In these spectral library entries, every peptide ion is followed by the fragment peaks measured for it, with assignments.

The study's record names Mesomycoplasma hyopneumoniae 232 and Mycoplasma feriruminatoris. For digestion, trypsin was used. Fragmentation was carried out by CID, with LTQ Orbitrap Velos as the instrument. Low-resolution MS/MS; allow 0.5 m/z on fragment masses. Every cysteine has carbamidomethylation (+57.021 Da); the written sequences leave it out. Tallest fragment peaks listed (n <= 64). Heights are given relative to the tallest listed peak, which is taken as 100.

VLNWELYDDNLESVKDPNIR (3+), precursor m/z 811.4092
301.12 3
327.20 3 b3
430.28 4
485.38 4
499.33 39 y4
500.31 9 y4 iso1
513.36 4 b4
526.36 4
529.25 3 y9(2+)
543.38 3
614.41 4 y5
625.37 6 b5-NH3
637.35 5
638.34 6
639.44 3
642.46 9 b5
643.34 4 b5 iso1
653.24 4
697.14 3
700.54 14 y12(2+)
735.60 4
738.38 13 b6-NH3
739.47 4 b6-NH3 iso1
740.91 6
741.67 4
742.46 5 y6
751.49 3
752.54 3
755.55 6 b6
756.55 3 b6 iso1
758.11 45 y13(2+)
758.89 3
778.75 4
781.88 4
822.45 3
831.52 4
839.68 91 y14(2+)
840.46 15
896.25 100 y15(2+)
897.01 18
901.53 6
928.62 3 y8
950.48 6
951.70 27 y16-H2O(2+)
952.56 9
958.94 3
959.86 5
960.76 100 y16(2+)
961.58 21
967.77 4
1016.74 3
1050.57 4
1053.87 58 y17(2+)
1054.65 10
1102.24 8
1110.86 53 y18(2+)
1111.56 14
1167.55 4
1172.83 5
1179.62 9
1180.67 3
1292.78 6
1293.67 3
1421.85 4
Estimated probability: 0.99